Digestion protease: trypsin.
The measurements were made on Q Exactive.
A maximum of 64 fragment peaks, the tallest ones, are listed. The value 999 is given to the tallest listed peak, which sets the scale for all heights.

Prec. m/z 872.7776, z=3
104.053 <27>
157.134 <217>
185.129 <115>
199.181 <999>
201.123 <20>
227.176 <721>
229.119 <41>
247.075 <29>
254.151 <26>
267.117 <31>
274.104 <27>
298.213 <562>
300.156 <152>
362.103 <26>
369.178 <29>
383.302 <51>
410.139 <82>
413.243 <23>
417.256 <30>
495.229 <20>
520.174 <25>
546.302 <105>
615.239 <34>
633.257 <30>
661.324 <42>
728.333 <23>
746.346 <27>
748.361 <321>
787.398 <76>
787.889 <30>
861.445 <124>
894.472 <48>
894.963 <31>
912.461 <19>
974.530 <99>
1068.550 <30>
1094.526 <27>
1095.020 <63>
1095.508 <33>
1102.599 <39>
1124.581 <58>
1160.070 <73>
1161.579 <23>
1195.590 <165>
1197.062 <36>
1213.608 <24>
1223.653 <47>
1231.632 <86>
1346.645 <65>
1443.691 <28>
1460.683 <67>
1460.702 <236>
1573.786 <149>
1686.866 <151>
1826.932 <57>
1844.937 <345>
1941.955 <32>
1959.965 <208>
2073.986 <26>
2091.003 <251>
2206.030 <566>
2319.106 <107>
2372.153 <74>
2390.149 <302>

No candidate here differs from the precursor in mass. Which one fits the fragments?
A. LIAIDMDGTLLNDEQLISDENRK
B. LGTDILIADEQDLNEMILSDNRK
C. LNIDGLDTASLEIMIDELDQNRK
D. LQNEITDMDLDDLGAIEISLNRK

Option A, LIAIDMDGTLLNDEQLISDENRK.

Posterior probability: 0.99
Matched peaks:
  104.053 immonium M
  157.134 internal IA-CO
  185.129 internal IA
  199.181 a2+
  201.123 internal IS
  227.176 b2+
  229.119 internal ID
  247.075 internal DM
  274.104 internal DGT
  298.213 b3+
  300.156 internal AID
  362.103 internal DMD
  413.243 internal IAID
  417.256 y3+
  546.302 y4+
  661.324 y5+
  748.361 y6+
  787.398 y13++
  861.445 y7+
  894.472 y15++
  912.461 b9-H2O+
  974.530 y8+
  1094.526 y19-H2O++
  1095.020 y19-NH3++
  1102.599 y9+
  1160.070 y20++
  1195.590 y21++
  1213.608 y10-H2O+
  1231.632 y10+
  1346.645 y11+
  1443.691 y12-NH3+
  1460.702 y12+
  1573.786 y13+
  1686.866 y14+
  1826.932 y16-H2O+
  1844.937 y16+
  1941.955 y17-H2O+
  1959.965 y17+
  2073.986 y18-NH3+
  2091.003 y18+
  2206.030 y19+
  2319.106 y20+
  2372.153 y21-H2O+
  2390.149 y21+